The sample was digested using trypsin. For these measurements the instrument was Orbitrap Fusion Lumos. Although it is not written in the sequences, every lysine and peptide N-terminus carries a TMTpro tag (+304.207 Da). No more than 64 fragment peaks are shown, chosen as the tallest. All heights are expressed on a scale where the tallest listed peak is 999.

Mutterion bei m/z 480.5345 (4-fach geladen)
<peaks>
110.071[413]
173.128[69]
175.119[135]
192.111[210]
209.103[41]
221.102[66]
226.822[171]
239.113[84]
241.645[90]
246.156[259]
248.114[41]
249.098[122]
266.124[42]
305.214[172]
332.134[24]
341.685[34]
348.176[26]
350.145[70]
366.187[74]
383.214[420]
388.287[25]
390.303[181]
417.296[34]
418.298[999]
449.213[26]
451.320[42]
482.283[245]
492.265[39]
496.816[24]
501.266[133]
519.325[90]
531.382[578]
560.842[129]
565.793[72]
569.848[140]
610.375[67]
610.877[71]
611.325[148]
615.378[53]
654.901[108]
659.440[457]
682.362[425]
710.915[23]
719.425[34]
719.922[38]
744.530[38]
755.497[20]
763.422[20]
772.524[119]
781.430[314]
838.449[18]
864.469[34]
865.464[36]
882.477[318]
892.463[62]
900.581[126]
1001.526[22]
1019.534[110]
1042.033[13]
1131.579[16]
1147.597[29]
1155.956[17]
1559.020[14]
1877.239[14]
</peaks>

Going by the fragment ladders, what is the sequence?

The precursor is at m/z 480.5345, its charge is 4+, and its neutral mass is 1918.109 Da.

y ladder, starting at 19.018 for water plus a proton, read from the C-terminus:
y1 175.119: +156.101 = R
y2 246.156: +71.037 = A
y3 383.214: +137.058 = H
y4 482.283: +99.069 = V
y5 611.325: +129.042 = E
y6 682.362: +71.037 = A
y7 781.430: +99.068 = V
y8 882.477: +101.047 = T
y9 1019.534: +137.057 = H
y10 1147.597: +128.063 = Q
The whole peptide (MH+) lies 771.52 above the last y ion, matching a gap (residues unknown)

The b series is read from the N-terminus and starts from a proton (1.007):
b1 418.298: +417.291 = L/I with the terminal +304.21
b2 531.382: +113.084 = L/I
b3 659.440: +128.058 = Q
b4 772.524: +113.084 = L/I
b5 900.581: +128.057 = Q

The peptide comes out as LIQIQHTVAEVHAR, calculated mass 1918.107 Da. Caveat: nothing in these steps tells L from I.

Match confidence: near certain, 99%
Marked peaks: immonium H at 110.071 | y1 at 175.119 | y3²⁺ at 192.111 | int(HA) at 209.103 | int(HT-H2O) at 221.102 | int(HT) at 239.113 | y4²⁺ at 241.645 | y2 at 246.156 | int(QH) at 266.124 | cleaved tag at 305.214 | y6²⁺ at 341.685 | y3-NH3 at 366.187 | y3 at 383.214 | a1 at 390.303 | b1 at 418.298 | y4 at 482.283 | y9-H2O²⁺ at 501.266 | b6²⁺ at 519.325 | b2 at 531.382 | b7-H2O²⁺ at 560.842 | y10-NH3²⁺ at 565.793 | b7²⁺ at 569.848 | b8-H2O²⁺ at 610.375 | b8-H2O²⁺+i at 610.877 | y5 at 611.325 | b9²⁺ at 654.901 | b3 at 659.440 | y6 at 682.362 | b10-NH3²⁺ at 710.915 | b10²⁺ at 719.425 | b10²⁺+i at 719.922 | a4 at 744.530 | b4-NH3 at 755.497 | y7-H2O at 763.422 | b4 at 772.524 | y7 at 781.430 | y8-H2O at 864.469 | y8 at 882.477 | b5 at 900.581 | y9-H2O at 1001.526 | y9 at 1019.534 | y10 at 1147.597